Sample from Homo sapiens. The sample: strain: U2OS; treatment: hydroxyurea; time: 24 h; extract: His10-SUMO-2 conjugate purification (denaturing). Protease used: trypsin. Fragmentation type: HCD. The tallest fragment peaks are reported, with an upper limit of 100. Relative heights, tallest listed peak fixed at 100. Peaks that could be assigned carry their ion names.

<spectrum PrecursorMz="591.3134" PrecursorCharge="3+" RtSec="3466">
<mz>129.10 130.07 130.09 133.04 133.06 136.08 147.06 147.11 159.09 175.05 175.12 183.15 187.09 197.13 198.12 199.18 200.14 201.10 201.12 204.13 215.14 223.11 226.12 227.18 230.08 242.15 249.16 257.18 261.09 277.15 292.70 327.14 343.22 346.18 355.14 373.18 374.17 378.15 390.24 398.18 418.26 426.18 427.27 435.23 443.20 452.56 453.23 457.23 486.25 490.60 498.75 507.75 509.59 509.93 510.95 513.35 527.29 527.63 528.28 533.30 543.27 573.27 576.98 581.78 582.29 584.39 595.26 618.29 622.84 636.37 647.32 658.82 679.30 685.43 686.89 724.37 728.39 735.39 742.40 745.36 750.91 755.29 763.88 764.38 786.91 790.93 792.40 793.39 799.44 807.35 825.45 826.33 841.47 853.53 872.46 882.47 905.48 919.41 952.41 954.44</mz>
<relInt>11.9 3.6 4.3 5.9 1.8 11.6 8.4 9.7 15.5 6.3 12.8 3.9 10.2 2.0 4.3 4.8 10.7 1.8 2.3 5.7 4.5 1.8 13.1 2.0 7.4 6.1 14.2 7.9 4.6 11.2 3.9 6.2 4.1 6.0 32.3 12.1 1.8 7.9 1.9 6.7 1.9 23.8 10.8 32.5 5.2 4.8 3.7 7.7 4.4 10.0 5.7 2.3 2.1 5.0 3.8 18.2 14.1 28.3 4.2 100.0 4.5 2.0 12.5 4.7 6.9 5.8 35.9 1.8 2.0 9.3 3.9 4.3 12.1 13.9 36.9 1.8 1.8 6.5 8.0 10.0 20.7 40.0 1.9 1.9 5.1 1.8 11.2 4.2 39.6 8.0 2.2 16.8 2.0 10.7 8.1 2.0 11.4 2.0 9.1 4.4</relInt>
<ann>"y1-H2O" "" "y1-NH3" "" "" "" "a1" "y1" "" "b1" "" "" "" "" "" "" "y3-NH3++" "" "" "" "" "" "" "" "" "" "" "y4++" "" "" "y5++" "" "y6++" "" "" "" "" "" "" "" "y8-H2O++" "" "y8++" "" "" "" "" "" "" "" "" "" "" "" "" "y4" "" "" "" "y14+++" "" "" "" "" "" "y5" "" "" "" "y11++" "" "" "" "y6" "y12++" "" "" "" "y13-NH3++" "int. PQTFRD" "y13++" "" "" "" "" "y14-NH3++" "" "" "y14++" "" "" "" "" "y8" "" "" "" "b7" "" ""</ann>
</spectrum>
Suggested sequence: [Carbamyl]-MPQTFRDPATAPLRK
Chance of being right: 99%
PTMs: carbamylation on the N-terminus
Calculated monoisotopic mass: 1770.9199 Da
Mass error: -0.9 ppm
Explained intensity: 37%
Backbone bonds with an ion: 9 of 14
Protein: Dual specificity tyrosine-phosphorylation-regulated kinase 1A (DYRK1A, Q13627)
Organism: Homo sapiens